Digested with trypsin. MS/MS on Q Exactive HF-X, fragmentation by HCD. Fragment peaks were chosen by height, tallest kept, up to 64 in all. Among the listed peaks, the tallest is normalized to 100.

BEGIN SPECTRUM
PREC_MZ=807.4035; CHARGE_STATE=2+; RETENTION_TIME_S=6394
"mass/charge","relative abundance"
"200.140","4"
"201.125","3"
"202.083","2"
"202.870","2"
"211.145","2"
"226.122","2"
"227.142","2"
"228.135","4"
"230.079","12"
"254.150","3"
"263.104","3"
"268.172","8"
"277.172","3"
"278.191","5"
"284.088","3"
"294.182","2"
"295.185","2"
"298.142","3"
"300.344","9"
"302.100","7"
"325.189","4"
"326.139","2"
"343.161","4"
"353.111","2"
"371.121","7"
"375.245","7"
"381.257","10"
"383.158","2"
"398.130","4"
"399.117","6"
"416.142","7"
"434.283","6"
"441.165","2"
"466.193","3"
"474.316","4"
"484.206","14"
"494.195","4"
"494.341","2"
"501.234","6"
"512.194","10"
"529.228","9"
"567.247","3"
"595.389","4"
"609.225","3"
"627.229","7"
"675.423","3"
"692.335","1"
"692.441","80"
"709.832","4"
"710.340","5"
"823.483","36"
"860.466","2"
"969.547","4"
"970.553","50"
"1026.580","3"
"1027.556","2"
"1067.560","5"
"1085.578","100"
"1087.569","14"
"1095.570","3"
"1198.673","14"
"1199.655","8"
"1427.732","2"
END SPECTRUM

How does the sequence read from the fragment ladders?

Precursor m/z 807.4035, charge 2+, neutral mass 1612.792 Da.

y ladder (C-terminus first), start = water + proton (19.018):
y 268.172: +249.154 = residues not identified by this step
y 381.257: +113.085 = L/I
y 494.341: +113.084 = L/I
y 595.389: +101.048 = T
y 692.441: +97.052 = P
y 823.483: +131.042 = M
y 970.553: +147.070 = F
y 1085.578: +115.025 = D
y 1198.673: +113.095 = L/I
y 1427.732: +229.059 = tentatively D + N, order unknown
MH+ minus the last y ion: 186.07 = tentatively W, or A + D, or E + G, order unknown

b series, reading in from the N-terminus, initial value a proton (1.007):
b 302.100: +301.093 = tentatively D + W, order unknown
b 416.142: +114.042 = N
b 529.228: +113.086 = L/I

Given the precursor mass, the b ion at 302.100 and the y ion at 1427.732 break bonds that are 115.03 apart: D

These singly charged ions give only part of the sequence: [186.07 Da]DNLDFMPTLL[249.154 Da]. Any L could be I.

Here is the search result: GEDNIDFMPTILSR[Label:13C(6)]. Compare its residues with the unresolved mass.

- GE: calculated 186.064, observed 186.07
- SR[Label:13C(6)]: calculated 249.153, observed 249.154
Peptide mass: 1612.786 Da (calculated).

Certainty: 99%
Fragment annotation: y9 1085.578, y6 692.441, y8 970.553, y7 823.483, y10 1198.673, DN internal 230.079, y3 381.257, b5 529.228, y2 268.172, b6-NH3 627.229, b4 416.142, b3 302.100, a5 501.234, b4-NH3 399.117, y9-H2O 1067.560, y5 595.389, NI-CO internal 200.140, NI internal 228.135, DNI internal 343.161, b4-H2O 398.130, LS internal 201.125, b3-H2O 284.088, DF internal 263.104, y12 1427.732, y4 494.341, DN-CO internal 202.083